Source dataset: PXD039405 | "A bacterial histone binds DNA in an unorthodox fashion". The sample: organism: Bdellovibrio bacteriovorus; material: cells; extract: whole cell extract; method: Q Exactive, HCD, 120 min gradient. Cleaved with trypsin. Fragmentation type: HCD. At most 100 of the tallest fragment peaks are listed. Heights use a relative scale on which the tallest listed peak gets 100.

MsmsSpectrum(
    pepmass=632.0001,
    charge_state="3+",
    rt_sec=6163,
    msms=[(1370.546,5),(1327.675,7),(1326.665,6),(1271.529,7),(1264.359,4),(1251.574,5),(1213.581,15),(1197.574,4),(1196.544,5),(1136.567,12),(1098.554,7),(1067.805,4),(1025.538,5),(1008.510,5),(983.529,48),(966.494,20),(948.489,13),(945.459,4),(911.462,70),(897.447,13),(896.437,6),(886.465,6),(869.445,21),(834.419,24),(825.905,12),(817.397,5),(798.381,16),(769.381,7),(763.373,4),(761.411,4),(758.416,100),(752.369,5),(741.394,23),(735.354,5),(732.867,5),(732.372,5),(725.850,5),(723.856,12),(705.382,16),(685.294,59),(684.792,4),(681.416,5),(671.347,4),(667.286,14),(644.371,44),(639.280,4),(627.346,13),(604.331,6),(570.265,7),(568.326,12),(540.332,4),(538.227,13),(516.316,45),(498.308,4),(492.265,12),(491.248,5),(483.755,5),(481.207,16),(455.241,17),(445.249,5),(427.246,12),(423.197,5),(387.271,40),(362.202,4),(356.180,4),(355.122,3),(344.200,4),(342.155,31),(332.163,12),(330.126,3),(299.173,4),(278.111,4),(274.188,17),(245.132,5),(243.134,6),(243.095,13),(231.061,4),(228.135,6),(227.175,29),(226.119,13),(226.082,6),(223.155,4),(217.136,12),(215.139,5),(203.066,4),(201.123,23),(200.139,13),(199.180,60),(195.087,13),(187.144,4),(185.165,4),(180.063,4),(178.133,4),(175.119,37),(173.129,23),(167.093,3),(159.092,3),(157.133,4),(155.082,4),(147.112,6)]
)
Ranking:
* ILFGHLDDPQNQELVR - 0.99
Modified residues: none | Calculated monoisotopic mass: 1892.9745 Da | Precursor mass error: +2.1 ppm | Share of listed intensity explained: 66% | Cleavages seen: 13 of 15 | Precursor neutral mass: 1892.978 Da
Identified fragments:
y1: 175.119
y2: 274.188
y3: 387.271
y4: 516.316
y5: 644.371
y6: 758.416
y7: 886.465
y8: 983.529
y8++: 492.265
y9: 1098.554
y10: 1213.581
y11: 1326.665
y12++: 732.372
y14++: 834.419
b2: 227.175
b5: 568.326
b6: 681.416
b8: 911.462
b9: 1008.510
b10: 1136.567
y4-H2O: 498.308
y5-NH3: 627.346
y6-NH3: 741.394
y7-NH3: 869.445
y8-NH3: 966.494
y8-NH3++: 483.755
y10-NH3: 1196.544
y12-NH3++: 723.856
y13-NH3++: 752.369
y14-NH3++: 825.905
a2: 199.180
a5: 540.332
GH-CO internal: 167.093
GH internal: 195.087
DD-CO internal: 203.066
EL-CO internal: 215.139
PQ internal: 226.119
DD internal: 231.061
EL internal: 243.134
FGH internal: 342.155
GHLD internal: 423.197
LFGH internal: 455.241
HLDD internal: 481.207
y11 isotope: 1327.675